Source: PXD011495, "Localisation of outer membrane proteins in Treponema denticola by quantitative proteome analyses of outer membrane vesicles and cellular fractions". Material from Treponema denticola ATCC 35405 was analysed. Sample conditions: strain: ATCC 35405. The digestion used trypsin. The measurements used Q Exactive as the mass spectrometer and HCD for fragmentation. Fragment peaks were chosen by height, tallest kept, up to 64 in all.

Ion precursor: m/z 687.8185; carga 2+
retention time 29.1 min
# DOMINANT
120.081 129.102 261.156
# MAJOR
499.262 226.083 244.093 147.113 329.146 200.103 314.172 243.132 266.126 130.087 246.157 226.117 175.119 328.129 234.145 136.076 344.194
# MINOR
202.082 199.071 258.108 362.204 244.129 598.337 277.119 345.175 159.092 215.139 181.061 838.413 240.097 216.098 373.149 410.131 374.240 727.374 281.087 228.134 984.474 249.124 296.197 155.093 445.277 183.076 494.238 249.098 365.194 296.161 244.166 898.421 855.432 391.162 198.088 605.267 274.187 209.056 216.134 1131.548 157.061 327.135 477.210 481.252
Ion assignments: y1 +K 147.113 | y2 +S 234.145 | y3 +Q 362.204 | y4 +H 499.262 | y5 +V 598.337 | y6 +E 727.374 | y7 +Q 855.432 | y8 +E 984.474 | y9 +F 1131.548 | b2 +EN 244.093 | b3 +F 391.162 | y1-H2O 129.102 | y1-NH3 130.087 | y2-H2O 216.134 | y3-H2O 344.194 | y3-NH3 345.175 | y4-H2O 481.252 | y7-NH3 838.413 | b2-H2O 226.083 | b3-H2O 373.149 | a2 216.098 | int(VHQ) 365.194 | int(QEVH) 494.238 | F immonium 120.081
Peptide: ENFEQEVHQSK
Probability: 99%
Alternative assignments: none close
Mods: none
Share of listed intensity explained: 48%
Backbone bonds with an ion: 9 of 10
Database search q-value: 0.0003
Precursor neutral mass: 1373.622 Da
Order taken from the database: E1-N2